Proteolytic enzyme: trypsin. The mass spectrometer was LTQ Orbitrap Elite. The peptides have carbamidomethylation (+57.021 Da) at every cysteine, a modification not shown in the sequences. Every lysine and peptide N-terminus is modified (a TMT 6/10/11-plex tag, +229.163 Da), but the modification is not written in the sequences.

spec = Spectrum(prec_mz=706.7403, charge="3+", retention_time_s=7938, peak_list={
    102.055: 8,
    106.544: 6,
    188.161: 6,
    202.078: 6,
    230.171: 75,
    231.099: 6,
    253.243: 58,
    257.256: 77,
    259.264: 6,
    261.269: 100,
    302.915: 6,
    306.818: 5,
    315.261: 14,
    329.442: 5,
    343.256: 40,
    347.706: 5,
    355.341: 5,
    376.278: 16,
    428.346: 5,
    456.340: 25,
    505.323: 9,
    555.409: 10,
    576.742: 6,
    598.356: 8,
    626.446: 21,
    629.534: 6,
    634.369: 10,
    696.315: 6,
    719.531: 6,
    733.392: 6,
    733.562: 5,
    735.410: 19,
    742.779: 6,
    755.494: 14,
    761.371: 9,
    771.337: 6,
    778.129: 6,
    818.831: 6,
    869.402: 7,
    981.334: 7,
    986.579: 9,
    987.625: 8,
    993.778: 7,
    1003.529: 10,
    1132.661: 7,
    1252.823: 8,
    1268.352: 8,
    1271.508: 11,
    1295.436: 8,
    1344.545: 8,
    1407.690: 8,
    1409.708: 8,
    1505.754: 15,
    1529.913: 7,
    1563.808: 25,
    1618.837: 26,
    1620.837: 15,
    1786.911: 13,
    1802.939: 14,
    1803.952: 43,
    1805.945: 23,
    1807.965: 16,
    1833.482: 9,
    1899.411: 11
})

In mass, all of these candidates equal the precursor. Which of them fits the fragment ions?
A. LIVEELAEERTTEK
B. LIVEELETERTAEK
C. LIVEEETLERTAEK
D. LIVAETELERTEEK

D: LIVAETELERTEEK.

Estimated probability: 99%
Assignments:
230.171 intact tag
343.256 b(1)
1563.808 y(11)
456.340 b(2)
626.446 b(4)
735.410 y(4)
376.278 y(1)
315.261 a(1)
755.494 b(5)
555.409 b(3)
1003.529 y(6)-NH3
634.369 y(3)
505.323 y(2)
102.055 immonium E
428.346 a(2)